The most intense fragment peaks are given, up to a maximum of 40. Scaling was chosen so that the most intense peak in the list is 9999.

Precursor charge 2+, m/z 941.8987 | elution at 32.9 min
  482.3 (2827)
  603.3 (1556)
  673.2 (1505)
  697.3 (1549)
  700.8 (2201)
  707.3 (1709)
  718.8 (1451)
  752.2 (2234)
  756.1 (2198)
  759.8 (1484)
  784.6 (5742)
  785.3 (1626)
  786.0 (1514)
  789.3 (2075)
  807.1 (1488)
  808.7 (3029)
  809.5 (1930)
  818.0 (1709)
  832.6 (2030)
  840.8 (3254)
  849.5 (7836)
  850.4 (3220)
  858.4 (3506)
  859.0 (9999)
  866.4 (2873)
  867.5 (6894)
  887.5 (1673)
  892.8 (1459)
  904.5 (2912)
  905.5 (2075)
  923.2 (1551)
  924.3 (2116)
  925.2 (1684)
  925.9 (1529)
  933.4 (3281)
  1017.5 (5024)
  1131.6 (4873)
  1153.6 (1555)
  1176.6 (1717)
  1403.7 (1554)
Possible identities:
1. STKDQDNDLNTGNC[Carbamidomethyl]AVM [90%]
Modified residues: carbamidomethylation on C14
Mass error: -0.2 ppm
Source protein: Ficolin-2 (FCN2, Q15485)
Organism: Homo sapiens
Observed mass: 1881.783 Da
Order taken from the database: S1-N7, T11-N13, C14-A15
Annotation: 752.2 -> y7; 866.4 -> y8; 789.3 -> b7; 904.5 -> b8; 1017.5 -> b9; 1131.6 -> b10; 1403.7 -> b13; 818.0 -> b15²⁺; 867.5 -> b16²⁺; 905.5 -> b8 isotope

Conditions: This one is from Homo sapiens. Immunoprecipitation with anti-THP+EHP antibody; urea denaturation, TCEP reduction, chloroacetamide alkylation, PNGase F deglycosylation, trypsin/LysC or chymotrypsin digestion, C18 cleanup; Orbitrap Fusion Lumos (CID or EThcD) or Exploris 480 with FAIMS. Sample conditions: method: Orbitrap Fusion Lumos, chymotrypsin digest, CID. The proteins underwent chymotrypsin digestion. Fragmented using CID. Fragments were measured at unit resolution, so match them within 0.5 m/z.